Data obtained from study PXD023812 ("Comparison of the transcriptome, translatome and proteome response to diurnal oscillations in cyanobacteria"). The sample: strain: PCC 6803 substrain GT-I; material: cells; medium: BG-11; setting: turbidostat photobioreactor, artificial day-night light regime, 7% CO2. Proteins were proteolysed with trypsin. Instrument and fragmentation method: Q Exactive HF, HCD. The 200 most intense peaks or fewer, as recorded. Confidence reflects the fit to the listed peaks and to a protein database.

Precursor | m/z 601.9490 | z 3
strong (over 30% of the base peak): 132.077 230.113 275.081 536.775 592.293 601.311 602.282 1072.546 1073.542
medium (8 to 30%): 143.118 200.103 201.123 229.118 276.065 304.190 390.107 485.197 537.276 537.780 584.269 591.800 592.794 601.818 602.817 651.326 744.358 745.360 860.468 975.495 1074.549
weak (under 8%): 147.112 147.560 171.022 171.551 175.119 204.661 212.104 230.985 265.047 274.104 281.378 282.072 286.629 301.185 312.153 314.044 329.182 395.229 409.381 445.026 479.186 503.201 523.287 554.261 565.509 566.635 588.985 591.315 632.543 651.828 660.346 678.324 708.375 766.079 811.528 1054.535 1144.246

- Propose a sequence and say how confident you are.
  NC[Carbamidomethyl]DLTQPDSLHQFTK
Certainty: firm

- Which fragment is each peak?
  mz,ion
1072.55,y9
536.78,y9^2
1073.54,y9+i
592.29,y10-NH3^2
230.11,internal TQ
275.08,b2
537.28,y9^2+i
591.80,y10-H2O^2
201.12,internal SL
1074.55,y9+2i
229.12,internal DL
390.11,b3
537.78,y9^2+2i
651.33,y11^2
860.47,y7
592.79,y10-NH3^2+i
276.07,internal C[Carbamidomethyl]D
975.50,y8
1054.54,y9-H2O
660.35,y5
212.10,internal TQ-H2O
651.83,y11^2+i
395.23,y3
147.11,y1
678.32,internal PDSLHQ
523.29,y4

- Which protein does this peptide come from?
  Slr0583 protein (slr0583, Q55412), residues 34 to 48.

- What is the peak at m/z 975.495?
  That peak, m/z 975.495, is y8: the last 8 residues (DSLHQFTK), charge 1+.

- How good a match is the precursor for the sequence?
  Calculated m/z 601.9492 implies an error of -0.3 ppm.